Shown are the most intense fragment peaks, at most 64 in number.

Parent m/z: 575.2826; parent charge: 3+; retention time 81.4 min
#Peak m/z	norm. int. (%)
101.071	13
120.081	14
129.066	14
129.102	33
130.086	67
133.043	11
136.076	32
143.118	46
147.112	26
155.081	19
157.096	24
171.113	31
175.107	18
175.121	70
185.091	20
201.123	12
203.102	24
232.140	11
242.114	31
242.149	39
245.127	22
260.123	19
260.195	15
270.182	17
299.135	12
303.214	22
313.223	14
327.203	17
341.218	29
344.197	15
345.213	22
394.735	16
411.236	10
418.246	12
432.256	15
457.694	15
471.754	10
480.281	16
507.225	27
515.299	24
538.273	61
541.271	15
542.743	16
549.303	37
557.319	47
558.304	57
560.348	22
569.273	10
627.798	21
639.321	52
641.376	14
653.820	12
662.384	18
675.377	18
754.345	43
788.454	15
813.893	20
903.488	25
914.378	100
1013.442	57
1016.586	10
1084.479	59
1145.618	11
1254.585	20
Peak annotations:
133.043: imm. C(cam)
136.076: imm. Y
155.081: b_2
175.121: y_1
303.214: y_2
394.735: y_6++
432.256: y_3
560.348: y_4
569.273: precursor-H2O+++
675.377: y_5
788.454: y_6
813.893: y_13++
903.488: y_7
1016.586: y_8
1145.618: y_9
Proposed peptides:
#1 PGTYC[Carbamidomethyl]EIDLDKEKR, very high
PTMs: carbamidomethylation on C5
Monoisotopic mass: 1722.8247 Da
Error: +0.7 ppm
Intensity explained: 19%
Backbone bonds with an ion: 11 of 13
Source protein: Transmembrane 9 superfamily member 3 (Tm9sf3, Q9ET30)
Position in protein: 102-115
Taxon: Mus musculus
Measured neutral mass: 1722.826 Da
Likely also present: TTGLVGLAVC[Carbamidomethyl]DTPHER/3 at m/z 575.96, with b_2 203.102, b_3 260.123, y_4 538.273, y_5 639.321, y_6 754.345, y_7 914.378, y_8 1013.442, y_9 1084.479, y_11 1254.585

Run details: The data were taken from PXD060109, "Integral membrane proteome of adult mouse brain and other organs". The sample derives from Mus musculus. Experimental condition: genotype: wild type; material: intestine; extract: integral membrane fraction (carbonate-extracted); time: adult. Protein cleavage by trypsin.